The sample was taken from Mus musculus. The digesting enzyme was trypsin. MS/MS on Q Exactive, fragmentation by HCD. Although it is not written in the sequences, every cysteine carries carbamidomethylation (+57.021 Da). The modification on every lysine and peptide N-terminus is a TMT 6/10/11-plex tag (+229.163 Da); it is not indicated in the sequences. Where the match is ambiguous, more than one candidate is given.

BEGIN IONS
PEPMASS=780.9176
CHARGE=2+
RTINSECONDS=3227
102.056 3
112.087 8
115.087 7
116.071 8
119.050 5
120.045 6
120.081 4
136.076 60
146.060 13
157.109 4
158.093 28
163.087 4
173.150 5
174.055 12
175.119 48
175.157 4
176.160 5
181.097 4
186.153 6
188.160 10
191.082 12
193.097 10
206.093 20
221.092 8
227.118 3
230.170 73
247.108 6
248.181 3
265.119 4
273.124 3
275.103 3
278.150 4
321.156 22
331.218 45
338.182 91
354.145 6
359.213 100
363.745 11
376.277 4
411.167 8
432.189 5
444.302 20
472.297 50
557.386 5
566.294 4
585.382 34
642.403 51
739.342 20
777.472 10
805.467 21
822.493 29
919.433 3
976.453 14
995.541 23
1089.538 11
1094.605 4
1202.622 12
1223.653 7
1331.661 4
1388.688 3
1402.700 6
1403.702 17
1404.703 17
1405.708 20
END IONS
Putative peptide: EILGYW(+3.99)VEYR
Posterior probability: 90%
Modified residues: oxidation to kynurenine on W6
Calculated monoisotopic mass: 1559.8187 Da
Precursor error: +1.3 ppm
Matched intensity: 75%
Backbone bonds with an ion: 9 of 9
Protein match: Titin (Ttn, A2ASS6)
Position in protein: 32250-32259
Precursor neutral mass: 1559.821 Da
Order not fixed by the main ion series: none
Peak annotations:
175.119: y1 +R
338.182: y2 +Y
566.294: y4 +VE
919.433: y6 +YW(+3.99)
976.453: y7 +G
1089.538: y8 +L
1202.622: y9 +I
359.213: b1 +E
472.297: b2 +I
585.382: b3 +L
642.403: b4 +G
805.467: b5 +Y
995.541: b6 +W(+3.99)
1094.605: b7 +V
1223.653: b8 +E
157.109: y1-H2O
158.093: y1-NH3
321.156: y2-NH3
739.342: y5-NH3
331.218: a1
444.302: a2
557.386: a3
777.472: a5
193.097: GY-CO internal
221.092: GY internal
354.145: YW(+3.99) internal
411.167: GYW(+3.99) internal
102.056: immonium E
112.087: immonium R-NH3
136.076: immonium Y
230.170: whole tag